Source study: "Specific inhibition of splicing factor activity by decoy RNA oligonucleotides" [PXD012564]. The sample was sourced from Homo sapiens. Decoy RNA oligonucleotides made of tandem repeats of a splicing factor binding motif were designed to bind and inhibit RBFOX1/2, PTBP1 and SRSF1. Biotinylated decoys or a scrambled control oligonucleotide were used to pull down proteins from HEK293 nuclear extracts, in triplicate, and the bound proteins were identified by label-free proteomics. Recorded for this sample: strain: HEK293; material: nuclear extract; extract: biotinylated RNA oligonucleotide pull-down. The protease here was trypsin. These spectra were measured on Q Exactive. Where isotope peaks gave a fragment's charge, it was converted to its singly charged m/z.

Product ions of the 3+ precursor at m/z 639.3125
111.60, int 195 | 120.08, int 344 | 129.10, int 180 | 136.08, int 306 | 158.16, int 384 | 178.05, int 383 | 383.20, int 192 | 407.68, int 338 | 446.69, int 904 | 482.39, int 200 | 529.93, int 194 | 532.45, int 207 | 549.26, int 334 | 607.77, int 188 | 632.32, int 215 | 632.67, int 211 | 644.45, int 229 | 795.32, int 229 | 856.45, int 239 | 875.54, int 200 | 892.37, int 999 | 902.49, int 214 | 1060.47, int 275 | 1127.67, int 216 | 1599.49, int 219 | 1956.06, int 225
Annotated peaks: y5 549.26 | y7 795.32 | y8 892.37 | y8^2 446.69 | y10 1060.47 | b9 856.45 | imm(F) 120.08
Best candidate: GFIGPGIDVPAPDMSTGER - low, 60%